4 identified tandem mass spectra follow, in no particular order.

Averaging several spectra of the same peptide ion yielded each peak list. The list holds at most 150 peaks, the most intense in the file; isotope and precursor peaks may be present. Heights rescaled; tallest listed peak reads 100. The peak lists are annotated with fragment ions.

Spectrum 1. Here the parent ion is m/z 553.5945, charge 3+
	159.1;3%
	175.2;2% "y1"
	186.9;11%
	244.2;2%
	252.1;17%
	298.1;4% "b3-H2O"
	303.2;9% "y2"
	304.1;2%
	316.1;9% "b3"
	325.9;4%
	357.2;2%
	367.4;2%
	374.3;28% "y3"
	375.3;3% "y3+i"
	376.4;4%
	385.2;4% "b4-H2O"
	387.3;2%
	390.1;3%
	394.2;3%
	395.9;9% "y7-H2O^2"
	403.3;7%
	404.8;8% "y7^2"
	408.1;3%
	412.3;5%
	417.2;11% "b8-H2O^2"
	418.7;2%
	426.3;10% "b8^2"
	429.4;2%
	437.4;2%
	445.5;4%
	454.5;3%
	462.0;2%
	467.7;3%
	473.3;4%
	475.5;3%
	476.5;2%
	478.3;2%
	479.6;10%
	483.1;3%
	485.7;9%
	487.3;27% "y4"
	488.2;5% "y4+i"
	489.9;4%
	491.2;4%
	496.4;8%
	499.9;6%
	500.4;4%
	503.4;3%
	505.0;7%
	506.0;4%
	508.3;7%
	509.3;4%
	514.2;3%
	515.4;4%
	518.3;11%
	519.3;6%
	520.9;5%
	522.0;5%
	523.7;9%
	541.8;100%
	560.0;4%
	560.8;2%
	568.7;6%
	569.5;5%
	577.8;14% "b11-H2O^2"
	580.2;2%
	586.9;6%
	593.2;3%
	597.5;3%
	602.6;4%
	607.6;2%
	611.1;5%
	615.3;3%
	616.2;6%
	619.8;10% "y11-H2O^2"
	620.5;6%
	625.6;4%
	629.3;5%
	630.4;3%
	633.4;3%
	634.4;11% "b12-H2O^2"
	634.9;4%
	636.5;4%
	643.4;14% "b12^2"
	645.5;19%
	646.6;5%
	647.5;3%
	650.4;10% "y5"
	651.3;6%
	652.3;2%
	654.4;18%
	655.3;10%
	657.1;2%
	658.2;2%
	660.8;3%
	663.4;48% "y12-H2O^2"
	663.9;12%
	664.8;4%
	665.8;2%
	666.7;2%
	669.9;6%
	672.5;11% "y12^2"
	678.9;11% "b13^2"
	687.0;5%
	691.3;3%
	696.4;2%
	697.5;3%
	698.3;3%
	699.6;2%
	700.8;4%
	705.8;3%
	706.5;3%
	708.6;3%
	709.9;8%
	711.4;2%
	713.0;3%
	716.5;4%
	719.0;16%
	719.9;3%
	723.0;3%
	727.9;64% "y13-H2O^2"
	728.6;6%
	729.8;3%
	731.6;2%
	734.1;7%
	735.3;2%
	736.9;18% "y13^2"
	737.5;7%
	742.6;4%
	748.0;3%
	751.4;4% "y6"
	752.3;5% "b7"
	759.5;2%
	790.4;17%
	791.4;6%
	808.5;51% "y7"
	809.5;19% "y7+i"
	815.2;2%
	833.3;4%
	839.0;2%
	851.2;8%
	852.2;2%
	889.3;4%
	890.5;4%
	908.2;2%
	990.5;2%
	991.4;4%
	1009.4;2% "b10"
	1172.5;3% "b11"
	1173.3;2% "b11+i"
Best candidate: DAESTM(ox)TVGTYLAQR - secure
Mods: oxidation on M6; Chemical formula: C68H111N19O27S; Explained intensity: 39%; Bonds covered: 10 of 14

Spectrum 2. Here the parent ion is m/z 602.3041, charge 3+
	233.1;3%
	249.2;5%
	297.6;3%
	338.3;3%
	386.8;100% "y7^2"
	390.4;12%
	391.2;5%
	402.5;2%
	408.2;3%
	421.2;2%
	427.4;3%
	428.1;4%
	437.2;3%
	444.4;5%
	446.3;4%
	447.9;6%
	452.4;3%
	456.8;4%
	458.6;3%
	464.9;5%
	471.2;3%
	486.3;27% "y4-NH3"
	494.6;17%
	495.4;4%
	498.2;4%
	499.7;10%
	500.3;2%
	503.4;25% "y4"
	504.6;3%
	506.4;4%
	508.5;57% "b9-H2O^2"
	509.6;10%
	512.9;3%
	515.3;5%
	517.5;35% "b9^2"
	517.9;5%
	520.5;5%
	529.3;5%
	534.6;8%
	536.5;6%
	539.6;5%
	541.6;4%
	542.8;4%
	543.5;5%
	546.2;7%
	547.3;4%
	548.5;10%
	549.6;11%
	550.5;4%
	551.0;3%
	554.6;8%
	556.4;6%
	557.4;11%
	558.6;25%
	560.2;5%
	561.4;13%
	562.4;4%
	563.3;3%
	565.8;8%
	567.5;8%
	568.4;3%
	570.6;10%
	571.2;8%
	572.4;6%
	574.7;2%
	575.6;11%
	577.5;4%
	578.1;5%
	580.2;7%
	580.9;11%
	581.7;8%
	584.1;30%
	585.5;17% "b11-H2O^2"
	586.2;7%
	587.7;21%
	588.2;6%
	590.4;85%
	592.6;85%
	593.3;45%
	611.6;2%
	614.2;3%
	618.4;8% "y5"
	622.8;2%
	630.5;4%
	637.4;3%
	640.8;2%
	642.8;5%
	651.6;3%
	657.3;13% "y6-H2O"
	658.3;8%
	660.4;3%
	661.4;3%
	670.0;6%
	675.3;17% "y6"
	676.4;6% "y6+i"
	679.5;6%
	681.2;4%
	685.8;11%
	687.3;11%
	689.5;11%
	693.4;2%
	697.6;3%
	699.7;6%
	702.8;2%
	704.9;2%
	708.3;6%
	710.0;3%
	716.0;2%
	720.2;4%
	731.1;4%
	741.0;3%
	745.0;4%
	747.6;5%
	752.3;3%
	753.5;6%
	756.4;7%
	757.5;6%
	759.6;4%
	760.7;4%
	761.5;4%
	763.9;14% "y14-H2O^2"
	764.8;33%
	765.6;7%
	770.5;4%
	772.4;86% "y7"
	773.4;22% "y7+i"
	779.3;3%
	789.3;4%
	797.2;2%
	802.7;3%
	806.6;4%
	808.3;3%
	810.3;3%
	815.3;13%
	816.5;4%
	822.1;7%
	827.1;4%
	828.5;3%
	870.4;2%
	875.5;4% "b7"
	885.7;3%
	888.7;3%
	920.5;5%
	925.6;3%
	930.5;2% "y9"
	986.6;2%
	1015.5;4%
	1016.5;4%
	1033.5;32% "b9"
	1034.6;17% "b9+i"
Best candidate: FISHLYNGTPGDLSQR - probable
Mods: none; Chemical formula: C80H121N23O25; Explained intensity: 33%; Bonds covered: 5 of 15

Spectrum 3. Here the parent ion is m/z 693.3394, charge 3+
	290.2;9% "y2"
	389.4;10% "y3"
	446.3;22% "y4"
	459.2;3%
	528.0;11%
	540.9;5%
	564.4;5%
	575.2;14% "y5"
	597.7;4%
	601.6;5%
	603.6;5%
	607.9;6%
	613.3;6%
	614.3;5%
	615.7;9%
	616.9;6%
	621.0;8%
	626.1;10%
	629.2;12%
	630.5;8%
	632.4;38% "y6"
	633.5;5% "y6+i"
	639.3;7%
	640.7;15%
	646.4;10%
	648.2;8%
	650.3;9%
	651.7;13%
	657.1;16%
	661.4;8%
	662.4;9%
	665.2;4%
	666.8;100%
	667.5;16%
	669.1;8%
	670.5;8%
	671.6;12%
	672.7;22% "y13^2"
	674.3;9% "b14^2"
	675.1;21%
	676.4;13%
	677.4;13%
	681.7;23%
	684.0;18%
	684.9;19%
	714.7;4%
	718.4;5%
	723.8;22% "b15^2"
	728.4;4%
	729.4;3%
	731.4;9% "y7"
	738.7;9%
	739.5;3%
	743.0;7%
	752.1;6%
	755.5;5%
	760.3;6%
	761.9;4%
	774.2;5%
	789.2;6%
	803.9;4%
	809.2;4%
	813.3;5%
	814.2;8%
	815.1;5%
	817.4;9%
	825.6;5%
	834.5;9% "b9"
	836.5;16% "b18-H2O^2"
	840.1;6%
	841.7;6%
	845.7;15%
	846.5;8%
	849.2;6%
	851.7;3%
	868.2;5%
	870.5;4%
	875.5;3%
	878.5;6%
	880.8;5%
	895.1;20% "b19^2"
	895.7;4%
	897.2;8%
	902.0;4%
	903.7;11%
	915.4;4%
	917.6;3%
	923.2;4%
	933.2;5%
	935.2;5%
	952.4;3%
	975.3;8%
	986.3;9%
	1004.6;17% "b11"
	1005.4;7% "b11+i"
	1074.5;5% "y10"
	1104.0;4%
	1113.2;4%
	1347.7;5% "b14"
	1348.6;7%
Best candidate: GTVGGTDFVAVVEDVGEGVDR - secure
Mods: none; Chemical formula: C88H140N24O34; Explained intensity: 25%; Bonds covered: 9 of 20

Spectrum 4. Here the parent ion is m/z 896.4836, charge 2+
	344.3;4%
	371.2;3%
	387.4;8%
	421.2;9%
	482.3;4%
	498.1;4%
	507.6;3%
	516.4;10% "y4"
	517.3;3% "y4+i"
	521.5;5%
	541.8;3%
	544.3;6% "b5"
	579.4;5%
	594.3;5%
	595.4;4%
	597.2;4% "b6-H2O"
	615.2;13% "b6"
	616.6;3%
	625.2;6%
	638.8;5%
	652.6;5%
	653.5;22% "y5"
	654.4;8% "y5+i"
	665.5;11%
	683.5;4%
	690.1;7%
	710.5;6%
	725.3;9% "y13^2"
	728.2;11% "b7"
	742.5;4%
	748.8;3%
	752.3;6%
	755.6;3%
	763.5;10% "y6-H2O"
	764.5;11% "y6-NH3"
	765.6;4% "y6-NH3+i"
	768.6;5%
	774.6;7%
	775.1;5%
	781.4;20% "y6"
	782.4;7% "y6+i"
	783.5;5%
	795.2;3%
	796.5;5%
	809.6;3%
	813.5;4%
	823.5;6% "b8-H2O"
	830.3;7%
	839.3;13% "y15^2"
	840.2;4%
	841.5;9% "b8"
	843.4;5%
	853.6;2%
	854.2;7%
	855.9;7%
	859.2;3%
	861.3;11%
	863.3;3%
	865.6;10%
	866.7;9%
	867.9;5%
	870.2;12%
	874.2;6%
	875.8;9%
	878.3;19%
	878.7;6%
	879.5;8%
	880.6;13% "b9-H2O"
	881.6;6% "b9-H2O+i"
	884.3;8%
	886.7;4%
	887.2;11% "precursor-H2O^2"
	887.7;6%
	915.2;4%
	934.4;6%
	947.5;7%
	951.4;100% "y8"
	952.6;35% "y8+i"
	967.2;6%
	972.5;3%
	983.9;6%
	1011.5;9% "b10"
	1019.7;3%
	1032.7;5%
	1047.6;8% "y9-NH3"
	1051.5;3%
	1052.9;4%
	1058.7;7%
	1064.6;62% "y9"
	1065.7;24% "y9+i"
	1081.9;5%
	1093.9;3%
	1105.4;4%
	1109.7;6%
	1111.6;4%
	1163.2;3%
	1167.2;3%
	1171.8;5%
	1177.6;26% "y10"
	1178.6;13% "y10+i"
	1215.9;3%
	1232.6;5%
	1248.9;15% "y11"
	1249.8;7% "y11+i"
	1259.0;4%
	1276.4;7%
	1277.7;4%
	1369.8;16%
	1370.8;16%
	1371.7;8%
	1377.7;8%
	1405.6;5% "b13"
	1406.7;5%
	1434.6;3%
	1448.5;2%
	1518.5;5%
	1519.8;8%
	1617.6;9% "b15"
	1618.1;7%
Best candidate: DEVAEAILGLQHEIVR - secure
Mods: none; Chemical formula: C78H130N22O26; Explained intensity: 51%; Bonds covered: 11 of 15

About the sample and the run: The sample analysed here came from Schizosaccharomyces pombe. Fragmented using CID. Fragment tolerance: 0.5 m/z.